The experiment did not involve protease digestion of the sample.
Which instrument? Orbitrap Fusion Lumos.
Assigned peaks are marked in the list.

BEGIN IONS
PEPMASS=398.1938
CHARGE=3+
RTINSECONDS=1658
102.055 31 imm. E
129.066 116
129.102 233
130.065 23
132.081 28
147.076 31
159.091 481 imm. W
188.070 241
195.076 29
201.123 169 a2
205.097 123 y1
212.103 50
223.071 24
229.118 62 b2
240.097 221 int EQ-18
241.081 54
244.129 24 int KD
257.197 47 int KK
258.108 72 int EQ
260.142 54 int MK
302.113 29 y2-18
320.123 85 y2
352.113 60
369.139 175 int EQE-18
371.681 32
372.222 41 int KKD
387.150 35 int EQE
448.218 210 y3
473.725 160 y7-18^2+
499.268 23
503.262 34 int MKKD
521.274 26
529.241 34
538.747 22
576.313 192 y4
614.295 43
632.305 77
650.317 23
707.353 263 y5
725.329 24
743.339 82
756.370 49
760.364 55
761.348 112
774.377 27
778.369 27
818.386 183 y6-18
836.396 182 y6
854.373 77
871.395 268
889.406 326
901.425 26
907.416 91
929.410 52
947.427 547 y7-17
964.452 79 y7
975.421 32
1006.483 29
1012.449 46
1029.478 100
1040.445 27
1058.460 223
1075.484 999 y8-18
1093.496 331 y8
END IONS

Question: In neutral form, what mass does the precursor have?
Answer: 1191.560 Da. Working: subtract the proton mass 1.00728 from the m/z, then multiply by 3.

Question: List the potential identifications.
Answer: VEQEMKKDW (prob. 0.99)

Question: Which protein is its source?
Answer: 26S proteasome non-ATPase regulatory subunit 6 (PSMD6, Q15008), residues 278 to 286.

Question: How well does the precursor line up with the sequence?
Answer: Theoretical m/z = 398.1937, thus error = +0.1 ppm.

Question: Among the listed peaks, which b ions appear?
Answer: b2.